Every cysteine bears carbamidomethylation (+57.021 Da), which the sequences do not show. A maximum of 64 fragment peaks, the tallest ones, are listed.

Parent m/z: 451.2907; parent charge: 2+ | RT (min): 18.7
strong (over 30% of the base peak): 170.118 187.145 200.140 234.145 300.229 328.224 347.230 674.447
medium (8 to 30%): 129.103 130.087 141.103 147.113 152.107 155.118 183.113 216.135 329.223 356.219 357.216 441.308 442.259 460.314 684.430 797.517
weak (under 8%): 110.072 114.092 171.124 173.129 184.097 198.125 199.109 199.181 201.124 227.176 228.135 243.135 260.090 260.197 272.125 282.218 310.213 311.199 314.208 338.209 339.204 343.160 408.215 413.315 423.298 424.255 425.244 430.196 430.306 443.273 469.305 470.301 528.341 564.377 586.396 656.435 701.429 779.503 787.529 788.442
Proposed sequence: NIK[hydroxyisobutyryl]IISK (prob. 90%)
Chemical formula: C41H76N10O12; Mass error: +2.7 ppm; Share of listed intensity explained: 61%; Bond coverage: 6 of 6; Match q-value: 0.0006; Taxon: Mus musculus; Order not shown by the fragments: none
Identified fragments: 147.113 -> y1, 234.145 -> y2, 347.230 -> y3, 460.314 -> y4, 674.447 -> y5, 787.529 -> y6, 228.135 -> b2, 129.103 -> y1-H2O, 130.087 -> y1-NH3, 216.135 -> y2-H2O, 656.435 -> y5-H2O, 424.255 -> b3-H2O, 425.244 -> b3-NH3, 200.140 -> a2, 173.129 -> int IS-CO, 183.113 -> int IS-H2O, 199.181 -> int II-CO, 201.124 -> int IS, 227.176 -> int II, 300.229 -> int IK[hydroxyisobutyryl]-CO, 314.208 -> int IIS, 328.224 -> int IK[hydroxyisobutyryl], 441.308 -> int IK[hydroxyisobutyryl]I, 528.341 -> int K[hydroxyisobutyryl]IIS

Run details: Sample species: Mus musculus. Proteins were digested with trypsin. Setup: Q Exactive Plus, HCD.